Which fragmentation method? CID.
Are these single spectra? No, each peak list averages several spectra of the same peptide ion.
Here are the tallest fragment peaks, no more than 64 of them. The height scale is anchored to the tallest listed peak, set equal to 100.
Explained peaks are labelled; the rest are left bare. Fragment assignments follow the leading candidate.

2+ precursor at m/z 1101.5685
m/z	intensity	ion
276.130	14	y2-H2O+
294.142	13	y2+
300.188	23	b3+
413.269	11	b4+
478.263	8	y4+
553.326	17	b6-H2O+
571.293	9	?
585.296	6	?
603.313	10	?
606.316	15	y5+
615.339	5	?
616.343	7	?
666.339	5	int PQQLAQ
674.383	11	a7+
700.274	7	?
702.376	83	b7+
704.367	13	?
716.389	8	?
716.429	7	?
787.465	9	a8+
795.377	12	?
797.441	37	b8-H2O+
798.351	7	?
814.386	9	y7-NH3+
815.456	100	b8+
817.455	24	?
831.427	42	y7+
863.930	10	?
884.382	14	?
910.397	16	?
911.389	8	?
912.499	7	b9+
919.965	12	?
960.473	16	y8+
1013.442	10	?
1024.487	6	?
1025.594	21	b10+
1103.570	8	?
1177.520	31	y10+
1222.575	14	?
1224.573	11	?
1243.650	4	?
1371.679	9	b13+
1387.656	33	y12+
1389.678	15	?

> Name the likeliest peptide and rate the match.
TVVITGMLPIGC[Carbamidomethyl]EPQQLAQF (confidence 99%)